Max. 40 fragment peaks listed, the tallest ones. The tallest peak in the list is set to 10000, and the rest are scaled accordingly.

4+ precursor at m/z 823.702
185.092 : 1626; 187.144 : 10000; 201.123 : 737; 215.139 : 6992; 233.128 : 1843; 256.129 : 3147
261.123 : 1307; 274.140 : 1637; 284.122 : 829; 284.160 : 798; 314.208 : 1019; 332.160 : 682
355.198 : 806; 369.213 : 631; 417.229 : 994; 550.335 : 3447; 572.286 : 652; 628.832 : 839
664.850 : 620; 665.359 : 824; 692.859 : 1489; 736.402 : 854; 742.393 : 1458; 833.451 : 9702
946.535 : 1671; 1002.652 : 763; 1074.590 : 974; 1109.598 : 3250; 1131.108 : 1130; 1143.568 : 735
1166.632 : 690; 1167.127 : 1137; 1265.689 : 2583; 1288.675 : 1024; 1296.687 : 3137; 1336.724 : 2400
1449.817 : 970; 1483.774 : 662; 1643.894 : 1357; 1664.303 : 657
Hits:
1. TLVTTALPYANGPVHLGHLAGVYLPADIYVR (high, 99%)
Mods: none
Formula: C154H239N39O41
Monoisotopic mass: 3290.7816 Da
Matched intensity: 82%
Residues whose order the peaks leave open: T1-L2, T4-L7, P8-Y9, N11-L16, G17-H18, G21-V22, I28-R31
Ions assigned: a2 = 187.144 | int VT = 201.123 | b2 = 215.139 | int PY-CO = 233.128 | int TTA-H2O = 256.129 | int PY = 261.123 | int TTA = 274.140 | int PAD = 284.122 | b3 = 314.208 | int PYA = 332.160 | y7^2+ = 417.229 | y4 = 550.335 | y5 = 665.359 | y6 = 736.402 | y7 = 833.451 | y8 = 946.535 | y9 = 1109.598 | y21^2+ = 1131.108 | y22^2+ = 1166.632 | y22^2+ iso1 = 1167.127 | y11 = 1265.689 | y24^2+ = 1296.687 | y12 = 1336.724 | y13 = 1449.817 | y15 = 1643.894

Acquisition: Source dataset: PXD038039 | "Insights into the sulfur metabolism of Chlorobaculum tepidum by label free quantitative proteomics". organism=Chlorobaculum tepidum TLS. Experimental condition: material: whole cell lysate; time: 40 hours post incubation. Digestion: trypsin. Fragmentation technique: HCD.